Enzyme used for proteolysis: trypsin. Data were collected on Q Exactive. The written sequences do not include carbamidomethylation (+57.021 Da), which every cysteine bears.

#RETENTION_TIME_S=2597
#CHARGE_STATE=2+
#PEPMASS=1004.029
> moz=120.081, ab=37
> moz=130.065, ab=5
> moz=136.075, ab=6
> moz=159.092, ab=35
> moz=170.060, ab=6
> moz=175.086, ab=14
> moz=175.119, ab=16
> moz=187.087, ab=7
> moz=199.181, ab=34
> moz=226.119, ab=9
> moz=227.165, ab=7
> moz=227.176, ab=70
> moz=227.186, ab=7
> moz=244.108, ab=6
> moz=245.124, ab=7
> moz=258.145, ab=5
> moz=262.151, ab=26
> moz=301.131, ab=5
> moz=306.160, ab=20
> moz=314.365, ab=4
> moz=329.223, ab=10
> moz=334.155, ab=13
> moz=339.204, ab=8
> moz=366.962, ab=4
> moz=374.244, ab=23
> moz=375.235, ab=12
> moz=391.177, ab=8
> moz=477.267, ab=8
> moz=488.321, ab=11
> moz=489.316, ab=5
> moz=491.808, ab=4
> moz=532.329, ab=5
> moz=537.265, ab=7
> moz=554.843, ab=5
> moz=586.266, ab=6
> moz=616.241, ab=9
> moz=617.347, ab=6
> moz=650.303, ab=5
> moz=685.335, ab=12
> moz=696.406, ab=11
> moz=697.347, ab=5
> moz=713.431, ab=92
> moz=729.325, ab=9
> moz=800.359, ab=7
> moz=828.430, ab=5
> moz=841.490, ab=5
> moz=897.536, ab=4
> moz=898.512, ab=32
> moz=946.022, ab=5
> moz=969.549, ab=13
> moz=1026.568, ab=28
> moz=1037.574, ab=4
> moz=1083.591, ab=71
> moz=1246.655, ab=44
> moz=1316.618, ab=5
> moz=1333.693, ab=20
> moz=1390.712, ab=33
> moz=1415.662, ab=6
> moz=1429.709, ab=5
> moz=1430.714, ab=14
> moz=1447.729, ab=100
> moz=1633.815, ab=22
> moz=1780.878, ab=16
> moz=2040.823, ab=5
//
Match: LLFWGGSYGGAGQPQLISR
Confidence: firm, 99%
PTMs: none | Calculated mass: 2006.0374 Da | Explained intensity: 82% | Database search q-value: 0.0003 | Observed mass: 2006.043 Da
Peak annotations:
immonium F 120.081
immonium Y 136.075
immonium W 159.092
y1 175.119
a2 199.181
internal-QP 226.119
b2 227.176
internal-WG 244.108
y2-NH3 245.124
y2 262.151
internal-WGG 301.131
internal-FW-CO 306.160
internal-FW 334.155
internal-PQL 339.204
b3 374.244
y3 375.235
internal-FWG 391.177
y4 488.321
b5 617.347
y6-NH3 696.406
y6 713.431
y7 841.490
y8 898.512
y9 969.549
y10 1026.568
y11 1083.591
y12 1246.655
y13 1333.693
y14 1390.712
y15-H2O 1429.709
y15-NH3 1430.714
y15 1447.729
y16 1633.815
y17 1780.878
Probably co-isolated: MGPSNVVPGDSMQLAITGGNEEGFFTTQK, charge 3, m/z 1004.81; its peaks: y4 477.267, b6 586.266, b7 685.335, y7 828.430